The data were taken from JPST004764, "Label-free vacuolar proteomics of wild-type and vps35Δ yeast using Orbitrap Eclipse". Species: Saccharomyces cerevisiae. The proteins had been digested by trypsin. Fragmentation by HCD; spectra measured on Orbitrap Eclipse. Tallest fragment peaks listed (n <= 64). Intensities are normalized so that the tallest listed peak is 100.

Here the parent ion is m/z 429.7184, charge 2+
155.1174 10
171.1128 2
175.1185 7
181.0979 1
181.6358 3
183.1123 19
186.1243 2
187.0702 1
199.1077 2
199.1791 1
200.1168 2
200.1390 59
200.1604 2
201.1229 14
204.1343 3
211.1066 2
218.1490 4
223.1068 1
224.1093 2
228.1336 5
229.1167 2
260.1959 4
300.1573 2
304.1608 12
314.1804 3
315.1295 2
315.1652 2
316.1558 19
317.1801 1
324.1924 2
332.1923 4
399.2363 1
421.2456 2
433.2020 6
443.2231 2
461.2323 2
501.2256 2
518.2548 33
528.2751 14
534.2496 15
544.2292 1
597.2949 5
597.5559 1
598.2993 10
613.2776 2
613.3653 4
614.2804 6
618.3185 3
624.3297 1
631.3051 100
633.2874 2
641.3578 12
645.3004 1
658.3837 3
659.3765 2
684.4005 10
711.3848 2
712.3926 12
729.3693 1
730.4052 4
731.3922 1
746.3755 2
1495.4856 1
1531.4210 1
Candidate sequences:
* NIPTEER | 99%
Modified residues: none | Molecular formula: C35H59N11O14 | Calculated monoisotopic mass: 857.4243 Da | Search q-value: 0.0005 | Taxon: Saccharomyces cerevisiae | Neutral mass: 857.422 Da
Ions assigned:
155.1174 10 n/a
171.1128 2 int(PT-CO)
175.1185 7 y1+
181.0979 1 int(PT-H2O)
181.6358 3 n/a
183.1123 19 n/a
186.1243 2 n/a
187.0702 1 n/a
199.1077 2 int(PT)
199.1791 1 n/a
200.1168 2 n/a
200.1390 59 a2+
200.1604 2 n/a
201.1229 14 n/a
204.1343 3 n/a
211.1066 2 b2-NH3+
218.1490 4 n/a
223.1068 1 n/a
224.1093 2 n/a
228.1336 5 b2+
229.1167 2 n/a
260.1959 4 n/a
300.1573 2 n/a
304.1608 12 y2+
314.1804 3 n/a
315.1295 2 n/a
315.1652 2 n/a
316.1558 19 y5++
317.1801 1 n/a
324.1924 2 n/a
332.1923 4 n/a
399.2363 1 n/a
421.2456 2 n/a
433.2020 6 y3+
443.2231 2 n/a
461.2323 2 n/a
501.2256 2 n/a
518.2548 33 n/a
528.2751 14 n/a
534.2496 15 y4+
544.2292 1 n/a
597.2949 5 n/a
597.5559 1 n/a
598.2993 10 n/a
613.2776 2 n/a
613.3653 4 n/a
614.2804 6 y5-NH3+
618.3185 3 n/a
624.3297 1 n/a
631.3051 100 y5+
633.2874 2 n/a
641.3578 12 n/a
645.3004 1 n/a
658.3837 3 n/a
659.3765 2 n/a
684.4005 10 n/a
711.3848 2 n/a
712.3926 12 n/a
729.3693 1 n/a
730.4052 4 n/a
731.3922 1 n/a
746.3755 2 n/a
1495.4856 1 n/a
1531.4210 1 n/a